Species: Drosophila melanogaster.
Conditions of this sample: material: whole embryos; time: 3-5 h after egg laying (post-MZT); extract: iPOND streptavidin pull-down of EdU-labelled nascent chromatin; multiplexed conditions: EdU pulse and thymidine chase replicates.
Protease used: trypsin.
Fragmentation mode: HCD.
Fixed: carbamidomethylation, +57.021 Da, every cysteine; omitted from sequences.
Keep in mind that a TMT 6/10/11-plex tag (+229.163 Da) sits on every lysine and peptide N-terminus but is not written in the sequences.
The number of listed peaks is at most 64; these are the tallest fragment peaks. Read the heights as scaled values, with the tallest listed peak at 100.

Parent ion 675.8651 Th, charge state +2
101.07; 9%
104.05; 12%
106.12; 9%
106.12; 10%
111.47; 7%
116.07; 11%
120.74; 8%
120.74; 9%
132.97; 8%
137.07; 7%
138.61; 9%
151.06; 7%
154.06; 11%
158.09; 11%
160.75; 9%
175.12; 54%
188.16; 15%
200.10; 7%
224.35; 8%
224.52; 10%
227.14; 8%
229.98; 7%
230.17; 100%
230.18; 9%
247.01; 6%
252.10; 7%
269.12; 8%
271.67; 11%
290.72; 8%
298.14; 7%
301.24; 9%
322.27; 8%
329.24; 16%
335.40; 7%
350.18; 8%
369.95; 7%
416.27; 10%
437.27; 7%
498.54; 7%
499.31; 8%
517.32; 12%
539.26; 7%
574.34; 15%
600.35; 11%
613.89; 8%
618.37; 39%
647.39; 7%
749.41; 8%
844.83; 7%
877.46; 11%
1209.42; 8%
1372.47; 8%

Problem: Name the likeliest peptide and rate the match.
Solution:
1. VSTTMQAVER (99%)

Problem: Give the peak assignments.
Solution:
- y1, 175.12
- b1, 329.24
- b2, 416.27
- b3, 517.32
- b4, 618.37
- b5, 749.41
- b6, 877.46
- y1-NH3, 158.09
- b3-H2O, 499.31
- b4-H2O, 600.35
- a1, 301.24
- immonium Q, 101.07
- immonium M, 104.05
- cleaved tag, 230.17

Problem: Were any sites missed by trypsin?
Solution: Zero missed sites.

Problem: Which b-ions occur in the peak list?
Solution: b1, b2, b3, b4, b5 and b6.

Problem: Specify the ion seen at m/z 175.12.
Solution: The identity of the m/z 175.12 peak is y1: the last residue (R), charge 1+.